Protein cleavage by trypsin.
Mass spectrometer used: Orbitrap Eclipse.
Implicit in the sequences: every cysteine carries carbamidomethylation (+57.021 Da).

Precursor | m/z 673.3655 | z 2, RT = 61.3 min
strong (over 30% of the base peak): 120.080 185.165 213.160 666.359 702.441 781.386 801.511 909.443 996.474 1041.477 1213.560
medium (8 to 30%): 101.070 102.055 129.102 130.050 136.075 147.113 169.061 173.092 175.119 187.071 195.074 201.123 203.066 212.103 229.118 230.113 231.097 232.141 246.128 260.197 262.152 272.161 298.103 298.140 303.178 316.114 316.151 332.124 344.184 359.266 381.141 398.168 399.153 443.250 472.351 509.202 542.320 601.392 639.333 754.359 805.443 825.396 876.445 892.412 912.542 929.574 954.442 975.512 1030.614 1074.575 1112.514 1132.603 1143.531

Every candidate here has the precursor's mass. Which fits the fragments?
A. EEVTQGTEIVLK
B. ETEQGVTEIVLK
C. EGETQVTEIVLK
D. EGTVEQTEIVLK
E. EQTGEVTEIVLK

C

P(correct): 99%
Interpreted peaks:
m/z 702.441: y6
m/z 801.511: y7
m/z 1030.614: y9
m/z 359.266: y3
m/z 929.574: y8
m/z 147.113: y1
m/z 912.542: y8-NH3
m/z 298.103: b3-H2O
m/z 260.197: y2
m/z 187.071: b2
m/z 443.250: int VTEI
m/z 129.102: y1-H2O
m/z 399.153: b4-H2O
m/z 169.061: b2-H2O
m/z 102.055: a1
m/z 472.351: y4
m/z 316.114: b3
m/z 344.184: int TEI
m/z 101.070: imm Q
m/z 601.392: y5
Likely interfering peptide: DSFSQDGSFLSR (2+, m/z 673.30): y1 175.119, b2 203.066, y2 262.152, y6 666.359, y7 781.386, y8 909.443, y9 996.474